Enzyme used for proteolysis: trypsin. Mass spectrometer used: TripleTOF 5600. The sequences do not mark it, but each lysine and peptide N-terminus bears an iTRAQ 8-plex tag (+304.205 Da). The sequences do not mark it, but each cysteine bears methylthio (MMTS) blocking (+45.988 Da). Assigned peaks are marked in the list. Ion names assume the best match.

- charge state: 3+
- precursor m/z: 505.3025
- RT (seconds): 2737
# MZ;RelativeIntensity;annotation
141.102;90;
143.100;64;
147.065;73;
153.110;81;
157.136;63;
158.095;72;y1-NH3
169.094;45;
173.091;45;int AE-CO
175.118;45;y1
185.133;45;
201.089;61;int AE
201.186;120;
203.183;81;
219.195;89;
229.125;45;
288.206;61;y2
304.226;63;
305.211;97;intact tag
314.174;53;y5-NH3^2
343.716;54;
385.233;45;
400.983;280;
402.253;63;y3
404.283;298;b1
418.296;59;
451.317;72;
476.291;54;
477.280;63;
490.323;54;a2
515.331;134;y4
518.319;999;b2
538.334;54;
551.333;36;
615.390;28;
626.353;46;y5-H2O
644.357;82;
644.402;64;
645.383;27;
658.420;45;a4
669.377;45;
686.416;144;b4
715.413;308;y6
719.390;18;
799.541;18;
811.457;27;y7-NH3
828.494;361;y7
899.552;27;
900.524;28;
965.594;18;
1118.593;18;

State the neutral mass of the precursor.
Using (m/z − 1.00728) × 3, the mass is 1512.886 Da.

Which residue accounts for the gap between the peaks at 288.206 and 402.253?
The match is asparagine (N): gap 114.047, residue mass 114.043.

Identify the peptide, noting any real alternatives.
VNPALAELNLR (confidence 99%)

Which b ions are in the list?
b1, b2 and b4.

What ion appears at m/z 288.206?
m/z 288.206 is y2: the last 2 residues (LR), charge 1+.

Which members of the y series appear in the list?
y1, y2, y3, y4, y6 and y7.